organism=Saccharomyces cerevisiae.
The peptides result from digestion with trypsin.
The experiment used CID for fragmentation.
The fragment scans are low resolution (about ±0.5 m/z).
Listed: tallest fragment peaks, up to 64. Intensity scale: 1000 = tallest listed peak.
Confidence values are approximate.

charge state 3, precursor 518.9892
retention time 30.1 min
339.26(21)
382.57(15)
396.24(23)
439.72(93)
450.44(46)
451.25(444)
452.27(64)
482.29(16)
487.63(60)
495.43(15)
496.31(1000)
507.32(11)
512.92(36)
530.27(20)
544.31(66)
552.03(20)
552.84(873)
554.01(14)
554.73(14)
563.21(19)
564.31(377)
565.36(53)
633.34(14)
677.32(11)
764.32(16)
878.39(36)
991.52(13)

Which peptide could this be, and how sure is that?
[iTRAQ8plex]-SALGMNLLK[iTRAQ8plex]
How sure: 99%

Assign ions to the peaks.
y1 at 451.25; y2 at 564.31; y3^2 at 339.26; y4^2 at 396.24; b4 at 633.34; b5 at 764.32; b6 at 878.39; b6^2 at 439.72; b7 at 991.52; b7^2 at 496.31; b8^2 at 552.84; precursor-H2O^3 at 512.92; y1 iso1 at 452.27; y2 iso1 at 565.36

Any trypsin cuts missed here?
Missed sites: 0.

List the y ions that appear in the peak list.
y1, y2, y3 and y4.

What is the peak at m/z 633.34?
m/z 633.34 = b4; the first 4 residues (SALG), charge 1+.